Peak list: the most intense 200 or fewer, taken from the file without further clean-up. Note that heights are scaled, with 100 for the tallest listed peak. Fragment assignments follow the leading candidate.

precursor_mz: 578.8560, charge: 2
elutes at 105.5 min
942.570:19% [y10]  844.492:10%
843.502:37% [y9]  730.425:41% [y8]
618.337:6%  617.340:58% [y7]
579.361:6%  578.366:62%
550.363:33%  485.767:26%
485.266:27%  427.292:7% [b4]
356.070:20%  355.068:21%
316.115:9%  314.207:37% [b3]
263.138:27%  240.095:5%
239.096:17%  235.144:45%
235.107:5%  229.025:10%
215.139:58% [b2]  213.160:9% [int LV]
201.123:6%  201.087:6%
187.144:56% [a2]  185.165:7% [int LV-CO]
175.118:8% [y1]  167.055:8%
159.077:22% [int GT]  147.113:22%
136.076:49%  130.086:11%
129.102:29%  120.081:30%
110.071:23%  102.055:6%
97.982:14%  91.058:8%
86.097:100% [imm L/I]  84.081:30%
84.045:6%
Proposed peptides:
1. TLVLLGAVGTGR (prob. 90%)
PTMs: none
Chemical formula: C51H93N15O15
Calculated monoisotopic mass: 1155.6976 Da
Precursor mass error: -0.1 ppm
Share of listed intensity explained: 44%
Source protein: Guanylate kinase-like domain-containing protein (magu-3, P91182)
Position in protein: 285-296
Species: Caenorhabditis elegans
Measured neutral mass: 1155.697 Da

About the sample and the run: Organism(s): Caenorhabditis elegans. Conditions of this sample: material: whole animals, neuronal proteins labelled by TurboID; genotype: pan-neuronal pkc-1(A160E) gain of function; pan-neuronal TurboID; time: young adult; extract: streptavidin-enriched proteins, total peptides. The digestion used trypsin. Instrument = Q Exactive HF; fragmentation = HCD.